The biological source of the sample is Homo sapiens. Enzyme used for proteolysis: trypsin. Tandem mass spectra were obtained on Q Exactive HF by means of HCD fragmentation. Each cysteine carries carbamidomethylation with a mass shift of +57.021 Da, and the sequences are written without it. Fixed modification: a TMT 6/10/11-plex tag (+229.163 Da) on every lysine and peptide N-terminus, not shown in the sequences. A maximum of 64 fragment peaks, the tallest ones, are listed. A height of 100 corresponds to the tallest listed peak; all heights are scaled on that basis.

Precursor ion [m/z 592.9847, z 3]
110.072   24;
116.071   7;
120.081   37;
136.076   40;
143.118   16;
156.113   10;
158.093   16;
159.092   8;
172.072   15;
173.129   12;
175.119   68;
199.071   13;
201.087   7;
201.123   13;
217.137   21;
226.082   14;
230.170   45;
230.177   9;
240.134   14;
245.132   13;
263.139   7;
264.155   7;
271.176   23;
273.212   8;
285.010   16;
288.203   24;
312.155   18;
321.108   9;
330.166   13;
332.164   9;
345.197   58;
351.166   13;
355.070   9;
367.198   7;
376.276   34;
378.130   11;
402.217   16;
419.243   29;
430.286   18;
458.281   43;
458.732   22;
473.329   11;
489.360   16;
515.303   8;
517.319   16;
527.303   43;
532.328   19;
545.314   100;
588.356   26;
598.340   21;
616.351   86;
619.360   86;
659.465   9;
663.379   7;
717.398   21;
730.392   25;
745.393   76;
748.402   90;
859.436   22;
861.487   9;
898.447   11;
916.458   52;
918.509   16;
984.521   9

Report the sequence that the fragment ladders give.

The precursor at m/z 592.9847, charge 3+, has a neutral mass of 1775.932 Da.

In the y series, reading runs from the C-terminus and begins at water plus a proton (19.018):
y1 175.119: +156.101 = R
y2 288.203: +113.084 = L/I
y3 419.243: +131.040 = M
y4 532.328: +113.085 = L/I
y5 619.360: +87.032 = S
y6 748.402: +129.042 = E
y7 861.487: +113.085 = L/I
y8 918.509: +57.022 = G
Difference between MH+ and the last y ion: 858.43 = a stretch that the mass alone does not identify

b ladder as read from the N-terminus, with a proton (1.007) as the base:
b1 345.197: +344.190 = D with the terminal +229.16
b2 458.281: +113.084 = L/I
b3 545.314: +87.033 = S
b4 616.351: +71.037 = A
b5 745.393: +129.042 = E
b6 859.436: +114.043 = N
b7 916.458: +57.022 = G

The match is DLSAENGLESLMLR (calculated mass 1775.929 Da). The mass differences alone cannot distinguish L from I.

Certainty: 0.99
Fragment assignments: 175.119 y1 | 288.203 y2 | 419.243 y3 | 532.328 y4 | 619.360 y5 | 748.402 y6 | 861.487 y7 | 918.509 y8 | 345.197 b1 | 458.281 b2 | 545.314 b3 | 616.351 b4 | 745.393 b5 | 859.436 b6 | 916.458 b7 | 158.093 y1-NH3 | 271.176 y2-NH3 | 402.217 y3-NH3 | 515.303 y4-NH3 | 730.392 y6-H2O | 527.303 b3-H2O | 598.340 b4-H2O | 898.447 b7-H2O | 430.286 a2 | 517.319 a3 | 588.356 a4 | 717.398 a5 | 172.072 internal NG | 173.129 internal LS-CO | 201.087 internal AE | 201.123 internal LS | 217.137 internal LM-CO | 245.132 internal LM | 312.155 internal LES-H2O | 330.166 internal LES | 332.164 internal SLM | 230.170 tag ion